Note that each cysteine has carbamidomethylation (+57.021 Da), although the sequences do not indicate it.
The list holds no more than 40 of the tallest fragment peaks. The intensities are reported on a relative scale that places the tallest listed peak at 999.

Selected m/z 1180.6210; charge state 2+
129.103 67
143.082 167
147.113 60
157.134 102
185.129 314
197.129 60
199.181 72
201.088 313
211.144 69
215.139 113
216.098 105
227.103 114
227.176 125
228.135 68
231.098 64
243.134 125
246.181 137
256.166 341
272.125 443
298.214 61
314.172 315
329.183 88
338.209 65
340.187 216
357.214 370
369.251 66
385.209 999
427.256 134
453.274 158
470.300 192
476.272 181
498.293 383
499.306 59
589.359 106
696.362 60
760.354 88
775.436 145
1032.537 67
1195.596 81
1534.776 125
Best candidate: IAAEILNTPELYEQWLTEVK, secure
Modifications: none
Calculated mass: 2359.2311 Da
Matched intensity: 92%
Cleavages seen: 12 of 19
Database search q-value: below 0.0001
From protein: Aspartate aminotransferase (NCU08411, V5IQA2)
Protein positions: 324-343
Species: Neurospora crassa
Stretches of unproven order: I1-A2, L6-T8, P9-L11, E13-Q14, T17-E18
Marked peaks:
b4 385.209
int. AAE 272.125
b5 498.293
y3-H2O 357.214
b3 256.166
int. AEI 314.172
b2 185.129
int. AE 201.088
int. PEL 340.187
a5 470.300
y4 476.272
int. AA 143.082
y6 775.436
y2 246.181
int. AEIL 427.256
int. EI 243.134
y12 1534.776
int. IL 227.176
int. PE 227.103
int. LT 215.139
y5 589.359
int. NT 216.098
a2 157.134
int. PELYEQ 760.354
int. LNT 329.183
y9 1195.596
int. IL-CO 199.181
int. LN 228.135
y1-H2O 129.103
y8 1032.537
int. TE 231.098
int. LT-H2O 197.129
y1 147.113

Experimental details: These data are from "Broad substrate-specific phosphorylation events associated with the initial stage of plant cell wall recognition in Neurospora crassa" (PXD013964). Species sampled: Neurospora crassa. Sample details: strain: FGSC 2489; genotype: wild type; medium: Vogel's salts, pre-grown on 2% sucrose; treatment: D-xylose; dose: 2 mM; time: 2 minute. The proteins were cleaved with trypsin. Instrument = Q Exactive.